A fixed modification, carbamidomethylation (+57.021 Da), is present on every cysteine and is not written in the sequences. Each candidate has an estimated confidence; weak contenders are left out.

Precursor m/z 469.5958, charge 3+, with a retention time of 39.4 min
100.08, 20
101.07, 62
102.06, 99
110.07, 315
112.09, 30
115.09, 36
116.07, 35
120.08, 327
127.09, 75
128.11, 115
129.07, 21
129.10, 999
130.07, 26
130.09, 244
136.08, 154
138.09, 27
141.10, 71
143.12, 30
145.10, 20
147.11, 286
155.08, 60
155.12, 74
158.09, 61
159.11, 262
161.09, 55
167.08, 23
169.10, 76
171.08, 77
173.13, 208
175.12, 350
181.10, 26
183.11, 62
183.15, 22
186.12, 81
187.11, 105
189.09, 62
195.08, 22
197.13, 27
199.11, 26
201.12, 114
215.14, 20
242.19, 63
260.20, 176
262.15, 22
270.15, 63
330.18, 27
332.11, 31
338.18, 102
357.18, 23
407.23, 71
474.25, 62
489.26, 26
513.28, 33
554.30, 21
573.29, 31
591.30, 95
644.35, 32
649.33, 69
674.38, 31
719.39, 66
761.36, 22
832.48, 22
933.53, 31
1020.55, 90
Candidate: VTSVSTLKSEDIK
ID confidence: high
Mods: none | Calculated mass: 1405.7664 Da | Protein: Heat shock factor protein 1 (HSF1, Q00613) | Neutral mass: 1405.766 Da | Order taken from the database: V1-T2, S3-V4, S9-D11
Peak identities: E immonium (102.06) | y1-18 (129.10) | y1-17 (130.09) | y1 (147.11) | a2 (173.13) | b2-18 (183.11) | b2 (201.12) | y2-18 (242.19) | y2 (260.20) | b3-18 (270.15) | internal SED (332.11) | y5-18 (573.29) | y5 (591.30) | y6 (719.39) | y7 (832.48) | y8 (933.53) | y9 (1020.55)

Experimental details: Taxon: Homo sapiens. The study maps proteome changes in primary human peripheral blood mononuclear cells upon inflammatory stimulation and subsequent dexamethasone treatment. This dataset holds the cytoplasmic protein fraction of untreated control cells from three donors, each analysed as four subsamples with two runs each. Sample details: material: peripheral blood mononuclear cells; treatment: untreated control; extract: cytoplasmic proteins; method: LC-MS/MS, Q Exactive. Proteolysis: trypsin. The fragments were produced by HCD.